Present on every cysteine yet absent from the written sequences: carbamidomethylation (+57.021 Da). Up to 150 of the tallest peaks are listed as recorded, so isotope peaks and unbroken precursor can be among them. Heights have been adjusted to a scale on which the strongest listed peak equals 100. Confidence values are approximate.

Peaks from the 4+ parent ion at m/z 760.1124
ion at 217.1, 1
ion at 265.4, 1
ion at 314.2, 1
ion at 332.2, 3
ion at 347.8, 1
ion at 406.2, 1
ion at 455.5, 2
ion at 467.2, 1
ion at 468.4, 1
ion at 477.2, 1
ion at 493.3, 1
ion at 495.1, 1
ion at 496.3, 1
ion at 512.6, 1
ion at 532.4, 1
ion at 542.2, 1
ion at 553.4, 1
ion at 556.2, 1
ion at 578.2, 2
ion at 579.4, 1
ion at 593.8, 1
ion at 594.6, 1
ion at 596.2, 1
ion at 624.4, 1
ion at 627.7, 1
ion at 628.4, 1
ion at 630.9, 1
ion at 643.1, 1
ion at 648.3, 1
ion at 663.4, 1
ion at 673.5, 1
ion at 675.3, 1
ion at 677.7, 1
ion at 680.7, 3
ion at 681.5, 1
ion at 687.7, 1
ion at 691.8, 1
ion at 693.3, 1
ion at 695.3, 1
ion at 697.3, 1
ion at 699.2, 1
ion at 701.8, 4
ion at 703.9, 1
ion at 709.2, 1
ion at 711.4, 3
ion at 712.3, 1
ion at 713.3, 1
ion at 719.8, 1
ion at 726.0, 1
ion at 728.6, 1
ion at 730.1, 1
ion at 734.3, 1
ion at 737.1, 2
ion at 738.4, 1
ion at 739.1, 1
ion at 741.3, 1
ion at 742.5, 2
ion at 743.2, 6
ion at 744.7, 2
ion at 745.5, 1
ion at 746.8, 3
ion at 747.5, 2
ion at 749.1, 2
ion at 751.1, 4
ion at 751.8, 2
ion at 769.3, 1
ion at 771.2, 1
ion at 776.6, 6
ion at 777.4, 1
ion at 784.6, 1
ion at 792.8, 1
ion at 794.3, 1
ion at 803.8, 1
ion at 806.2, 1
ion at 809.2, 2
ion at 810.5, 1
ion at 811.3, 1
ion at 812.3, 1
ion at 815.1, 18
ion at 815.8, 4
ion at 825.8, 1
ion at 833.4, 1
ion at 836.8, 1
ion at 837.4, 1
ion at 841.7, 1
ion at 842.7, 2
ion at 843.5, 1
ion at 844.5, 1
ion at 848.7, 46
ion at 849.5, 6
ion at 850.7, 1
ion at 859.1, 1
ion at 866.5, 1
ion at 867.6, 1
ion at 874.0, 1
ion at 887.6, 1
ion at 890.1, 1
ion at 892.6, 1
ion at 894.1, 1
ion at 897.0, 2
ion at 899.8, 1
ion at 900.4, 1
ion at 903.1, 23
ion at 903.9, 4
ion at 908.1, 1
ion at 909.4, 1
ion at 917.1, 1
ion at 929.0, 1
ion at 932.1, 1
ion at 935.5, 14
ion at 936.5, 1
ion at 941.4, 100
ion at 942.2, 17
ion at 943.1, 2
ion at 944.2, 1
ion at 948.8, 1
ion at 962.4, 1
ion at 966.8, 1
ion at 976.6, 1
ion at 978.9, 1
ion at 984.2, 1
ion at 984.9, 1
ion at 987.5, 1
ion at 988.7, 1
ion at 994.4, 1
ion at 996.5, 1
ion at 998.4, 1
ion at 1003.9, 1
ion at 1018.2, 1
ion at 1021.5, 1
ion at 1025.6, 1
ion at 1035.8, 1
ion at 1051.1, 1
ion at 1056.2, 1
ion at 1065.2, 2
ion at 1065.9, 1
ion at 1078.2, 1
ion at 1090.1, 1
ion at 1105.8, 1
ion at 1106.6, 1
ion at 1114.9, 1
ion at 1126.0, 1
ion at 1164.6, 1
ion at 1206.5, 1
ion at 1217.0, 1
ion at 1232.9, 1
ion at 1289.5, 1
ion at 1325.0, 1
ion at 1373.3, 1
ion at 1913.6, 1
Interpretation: SEDYTDTWNFLENRLEDVVSAGHLAR
How sure: 0.99
Formula: C132H197N37O46; Calculated mass: 3036.4213 Da; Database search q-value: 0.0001; Neutral mass: 3036.420 Da
Peak annotations:
y24^3: 941.4
y22^3: 848.7
y23^3: 903.1
y21^3: 815.1
y24-H2O^3: 935.5
y19^3: 743.2
y20^3: 776.6
b3: 332.2
y18^3: 680.7
y23-H2O^3: 897.0
b5-H2O: 578.2
b5-H2O isotope: 579.4

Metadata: Organism: Magallana gigas. Conditions of this sample: material: gill mitochondria; extract: phosphoprotein-enriched mitochondrial proteins. The enzyme used for digestion was trypsin. MS2 resolution: low (0.5 m/z tolerance).